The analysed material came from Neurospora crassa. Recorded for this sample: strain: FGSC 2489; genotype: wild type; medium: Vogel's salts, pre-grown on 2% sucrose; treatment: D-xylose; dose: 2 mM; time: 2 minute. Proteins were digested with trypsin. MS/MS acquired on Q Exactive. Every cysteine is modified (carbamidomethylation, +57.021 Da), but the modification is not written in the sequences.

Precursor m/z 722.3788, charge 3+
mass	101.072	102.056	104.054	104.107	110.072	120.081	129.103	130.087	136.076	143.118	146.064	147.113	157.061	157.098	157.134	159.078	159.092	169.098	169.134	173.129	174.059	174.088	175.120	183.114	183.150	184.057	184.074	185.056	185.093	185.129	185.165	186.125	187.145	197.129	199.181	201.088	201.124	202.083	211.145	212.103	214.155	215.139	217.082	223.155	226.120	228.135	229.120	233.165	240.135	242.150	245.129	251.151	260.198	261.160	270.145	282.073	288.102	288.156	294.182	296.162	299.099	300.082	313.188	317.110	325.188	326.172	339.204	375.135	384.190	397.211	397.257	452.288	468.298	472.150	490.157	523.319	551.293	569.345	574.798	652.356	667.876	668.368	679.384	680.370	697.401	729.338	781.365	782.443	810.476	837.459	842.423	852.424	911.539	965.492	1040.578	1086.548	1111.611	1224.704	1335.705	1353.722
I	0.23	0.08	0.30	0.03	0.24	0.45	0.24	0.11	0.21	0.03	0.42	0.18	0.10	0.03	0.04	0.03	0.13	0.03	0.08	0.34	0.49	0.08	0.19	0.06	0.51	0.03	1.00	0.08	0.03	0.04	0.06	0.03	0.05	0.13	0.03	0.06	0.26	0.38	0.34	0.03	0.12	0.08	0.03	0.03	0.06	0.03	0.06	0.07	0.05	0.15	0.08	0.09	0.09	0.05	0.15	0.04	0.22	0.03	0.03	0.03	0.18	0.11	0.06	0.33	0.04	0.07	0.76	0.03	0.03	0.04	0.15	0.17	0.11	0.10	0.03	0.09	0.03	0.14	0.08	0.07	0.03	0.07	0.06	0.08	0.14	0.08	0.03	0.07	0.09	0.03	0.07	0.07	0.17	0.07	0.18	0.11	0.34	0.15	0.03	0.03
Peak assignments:
147.113: y(1) +K
260.198: y(2) +I
397.257: y(3) +H
468.298: y(4) +A
569.345: y(5) +T
697.401: y(6) +Q
810.476: y(7) +I
911.539: y(8) +T
1040.578: y(9) +E
1111.611: y(10) +A
1224.704: y(11) +I
174.059: b(1) +(+42.01)-M
288.102: b(2) +N
375.135: b(3) +S
490.157: b(4) +D
129.103: y(1)-H2O
130.087: y(1)-NH3
679.384: y(6)-H2O
680.370: y(6)-NH3
667.876: y(12)-H2O²⁺
668.368: y(12)-NH3²⁺
472.150: b(4)-H2O
146.064: a(1)
299.099: NSD-H2O internal
313.188: QIA internal
317.110: NSD internal
326.172: DIP internal
339.204: PIQ internal
452.288: IPIQ internal
101.072: immonium Q
102.056: immonium E
104.054: immonium M
110.072: immonium H
Best match: (+42.01)-MNSDIPIQIAETIQTAHIK
Confidence: high, 99%
Molecular formula: C94H157N25O31S | Error: -2.4 ppm | Matched intensity: 46% | Backbone bonds with an ion: 15 of 18 | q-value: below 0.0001 | Stretches of unproven order: I5-Q8